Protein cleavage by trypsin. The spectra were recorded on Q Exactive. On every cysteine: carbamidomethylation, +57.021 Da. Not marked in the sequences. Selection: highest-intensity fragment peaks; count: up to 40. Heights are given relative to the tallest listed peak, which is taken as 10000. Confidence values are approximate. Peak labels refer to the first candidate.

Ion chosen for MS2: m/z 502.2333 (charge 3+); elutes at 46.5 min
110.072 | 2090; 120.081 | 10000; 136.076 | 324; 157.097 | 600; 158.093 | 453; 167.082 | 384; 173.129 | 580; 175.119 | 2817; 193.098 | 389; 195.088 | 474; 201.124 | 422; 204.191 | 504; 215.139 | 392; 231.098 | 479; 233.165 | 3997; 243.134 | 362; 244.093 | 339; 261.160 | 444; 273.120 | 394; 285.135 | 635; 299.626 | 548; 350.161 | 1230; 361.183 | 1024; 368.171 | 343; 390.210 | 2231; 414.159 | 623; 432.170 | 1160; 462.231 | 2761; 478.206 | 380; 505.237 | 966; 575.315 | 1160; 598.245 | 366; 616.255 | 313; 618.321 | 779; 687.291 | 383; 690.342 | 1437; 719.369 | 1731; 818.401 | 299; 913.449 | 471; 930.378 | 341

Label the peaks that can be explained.
| m/z | ion |
|---|---|
| 175.119 | y1 |
| 361.183 | y3 |
| 462.231 | y4 |
| 575.315 | y5 |
| 690.342 | y6 |
| 818.401 | y7 |
| 285.135 | b2 |
| 432.170 | b3 |
| 616.255 | b5 |
| 687.291 | b6 |
| 930.378 | b8 |
| 158.093 | y1-17 |
| 273.120 | y2-17 |
| 368.171 | b3-64 |
| 414.159 | b3-18 |
| 598.245 | b5-18 |
| 299.626 | b5-18^2 |
| 215.139 | int LT |
| 244.093 | int QD |
| 110.072 | imm(H) |
| 120.081 | imm(F) |

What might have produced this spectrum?
HFM(+15.99)PSAQDLTADR (99%)
Probably co-isolated: FLEEAGHTIDGGTR [z=3] - b2 261.160, y4 390.210, y5 505.237, y6 618.321, y7 719.369, y9 913.449